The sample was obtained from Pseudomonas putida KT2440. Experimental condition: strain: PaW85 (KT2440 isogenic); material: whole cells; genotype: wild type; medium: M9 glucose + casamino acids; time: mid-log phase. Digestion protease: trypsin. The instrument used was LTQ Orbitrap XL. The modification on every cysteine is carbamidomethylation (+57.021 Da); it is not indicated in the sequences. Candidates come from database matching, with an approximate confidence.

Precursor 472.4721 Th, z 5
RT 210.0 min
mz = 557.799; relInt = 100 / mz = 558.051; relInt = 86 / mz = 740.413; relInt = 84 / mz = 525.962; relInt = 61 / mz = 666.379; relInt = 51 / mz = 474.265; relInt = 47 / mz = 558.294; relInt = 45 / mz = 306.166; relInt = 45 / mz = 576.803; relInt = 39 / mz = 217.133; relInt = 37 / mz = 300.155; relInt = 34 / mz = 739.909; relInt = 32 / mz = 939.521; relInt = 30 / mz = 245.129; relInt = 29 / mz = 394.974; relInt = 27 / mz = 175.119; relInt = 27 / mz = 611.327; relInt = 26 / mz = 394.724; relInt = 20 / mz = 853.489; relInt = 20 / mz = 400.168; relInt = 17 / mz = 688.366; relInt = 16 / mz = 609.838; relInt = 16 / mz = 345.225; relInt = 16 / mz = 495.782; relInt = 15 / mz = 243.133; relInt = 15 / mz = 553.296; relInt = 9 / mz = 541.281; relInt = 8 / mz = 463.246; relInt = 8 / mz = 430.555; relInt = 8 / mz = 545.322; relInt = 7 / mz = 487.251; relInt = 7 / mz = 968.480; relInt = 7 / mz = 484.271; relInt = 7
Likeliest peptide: DALLAVSIPFIEVHLSNVHKR
Posterior probability: 99%
PTMs: none
Elemental formula: C108H176N30O29
Theoretical neutral mass: 2357.3219 Da
Precursor error: +0.9 ppm
Share of listed intensity explained: 36%
Cleavages seen: 11 of 20
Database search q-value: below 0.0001
Protein: 3-dehydroquinate dehydratase 1 (aroQ1, Q88QD4)
Measured neutral mass: 2357.324 Da
Residues the ladder does not order: D1-L3, L4-A5, V6-I8, S16-K20
Fragment annotation: 740.41 -> y(6) | 525.96 -> y(13)+++ | 666.38 -> y(11)++ | 300.16 -> b(3) | 739.91 -> y(12)++ | 175.12 -> y(1) | 853.49 -> y(7) | 609.84 -> y(10)++ | 495.78 -> y(8)++ | 545.32 -> y(9)++ | 487.25 -> internal PFIE | 484.27 -> b(5)